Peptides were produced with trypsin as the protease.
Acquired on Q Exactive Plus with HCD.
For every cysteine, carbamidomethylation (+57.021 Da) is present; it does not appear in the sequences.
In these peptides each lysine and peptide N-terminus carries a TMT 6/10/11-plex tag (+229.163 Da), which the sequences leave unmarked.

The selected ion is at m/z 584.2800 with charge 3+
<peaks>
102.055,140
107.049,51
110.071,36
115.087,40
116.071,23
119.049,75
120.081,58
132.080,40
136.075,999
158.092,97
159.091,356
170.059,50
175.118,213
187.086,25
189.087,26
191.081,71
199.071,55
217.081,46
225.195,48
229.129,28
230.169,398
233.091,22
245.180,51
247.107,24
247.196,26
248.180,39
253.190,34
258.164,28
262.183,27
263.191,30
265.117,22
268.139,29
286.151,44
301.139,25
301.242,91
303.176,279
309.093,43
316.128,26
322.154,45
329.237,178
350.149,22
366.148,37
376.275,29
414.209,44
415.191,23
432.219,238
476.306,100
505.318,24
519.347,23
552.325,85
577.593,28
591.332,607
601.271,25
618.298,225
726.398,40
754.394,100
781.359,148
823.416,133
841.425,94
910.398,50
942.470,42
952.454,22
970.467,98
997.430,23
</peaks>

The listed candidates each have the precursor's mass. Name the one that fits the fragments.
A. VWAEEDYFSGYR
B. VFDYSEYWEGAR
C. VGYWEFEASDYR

B
The b and y ion matches total 2 for A, 13 for B and 2 for C.

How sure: firm
Peaks accounted for: 102.055: Imm-E; 120.081: Imm-F; 136.075: Imm-Y; 158.092: y_1-NH3; 159.091: Imm-W; 175.118: y_1; 189.087: internal SE-CO; 199.071: internal SE-H2O; 217.081: internal SE; 229.129: y_2-NH3; 230.169: intact tag; 286.151: y_3-NH3; 301.139: y_5-NH3++; 301.242: a_1; 303.176: y_3; 316.128: internal WE; 322.154: internal YW-CO; 329.237: b_1; 350.149: internal YW; 414.209: y_4-H2O; 415.191: y_4-NH3; 432.219: y_4; 476.306: b_2; 591.332: b_3; 601.271: y_5-NH3; 618.298: y_5; 726.398: a_4; 754.394: b_4; 781.359: y_6; 823.416: b_5-H2O; 841.425: b_5; 910.398: y_7; 942.470: a_6; 952.454: b_6-H2O; 970.467: b_6; 997.430: y_8